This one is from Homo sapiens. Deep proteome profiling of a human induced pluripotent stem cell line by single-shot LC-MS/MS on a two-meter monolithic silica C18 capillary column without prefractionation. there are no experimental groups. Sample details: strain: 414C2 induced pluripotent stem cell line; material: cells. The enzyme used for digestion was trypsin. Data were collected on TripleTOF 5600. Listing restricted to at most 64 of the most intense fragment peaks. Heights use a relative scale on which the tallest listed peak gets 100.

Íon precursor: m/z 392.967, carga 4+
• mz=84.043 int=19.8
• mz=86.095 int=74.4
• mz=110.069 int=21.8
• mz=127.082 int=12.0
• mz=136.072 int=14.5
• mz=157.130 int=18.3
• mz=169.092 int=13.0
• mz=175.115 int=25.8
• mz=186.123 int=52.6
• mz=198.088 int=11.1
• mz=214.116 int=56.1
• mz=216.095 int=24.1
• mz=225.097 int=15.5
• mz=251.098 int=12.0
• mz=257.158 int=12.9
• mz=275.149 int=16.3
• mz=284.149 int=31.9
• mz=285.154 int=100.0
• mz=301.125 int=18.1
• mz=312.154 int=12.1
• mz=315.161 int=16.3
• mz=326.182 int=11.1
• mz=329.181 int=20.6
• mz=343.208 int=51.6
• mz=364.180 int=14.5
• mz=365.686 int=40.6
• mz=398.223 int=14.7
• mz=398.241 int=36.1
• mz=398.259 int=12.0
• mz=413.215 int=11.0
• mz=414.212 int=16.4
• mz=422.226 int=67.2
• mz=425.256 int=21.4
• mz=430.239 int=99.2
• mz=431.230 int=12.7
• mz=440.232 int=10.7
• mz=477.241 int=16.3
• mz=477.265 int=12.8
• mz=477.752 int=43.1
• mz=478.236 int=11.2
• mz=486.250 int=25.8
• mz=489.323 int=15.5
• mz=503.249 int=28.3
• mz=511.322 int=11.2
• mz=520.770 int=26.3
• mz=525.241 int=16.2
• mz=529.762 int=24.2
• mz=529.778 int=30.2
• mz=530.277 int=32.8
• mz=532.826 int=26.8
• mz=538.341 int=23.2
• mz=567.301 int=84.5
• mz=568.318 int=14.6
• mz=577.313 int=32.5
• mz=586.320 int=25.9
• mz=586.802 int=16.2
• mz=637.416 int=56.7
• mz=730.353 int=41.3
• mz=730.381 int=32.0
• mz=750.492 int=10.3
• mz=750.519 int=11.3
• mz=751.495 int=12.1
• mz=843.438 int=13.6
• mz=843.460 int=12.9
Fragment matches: 343.208 (y3), 430.239 (y4), 567.301 (y5), 284.149 (y5++), 730.353 (y6), 365.686 (y6++), 843.438 (y7), 422.226 (y7++), 486.250 (y8++), 529.778 (y9++), 586.320 (y10++), 214.116 (b2), 285.154 (b3), 398.241 (b4), 511.322 (b5), 326.182 (y3-NH3), 413.215 (y4-NH3), 275.149 (y5-H2O++), 477.752 (y8-NH3++), 520.770 (y9-H2O++), 577.313 (y10-H2O++), 186.123 (a2), 257.158 (a3), 198.088 (internal SQ-H2O), 216.095 (internal SQ), 225.097 (internal HS), 329.181 (internal LSQ), 414.212 (internal LYH), 86.095 (imm. L/I), 110.069 (imm. H), 530.277 (y9++ isotope)
Peptide candidates: {"NVALLSQLYHSPAR": "very high, 99%"}
Modified residues: none; Calculated monoisotopic mass: 1567.8471 Da; Share of listed intensity explained: 66%; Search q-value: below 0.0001; Protein match: ELAV-like protein 1 (ELAVL1, Q15717); Observed mass: 1567.839 Da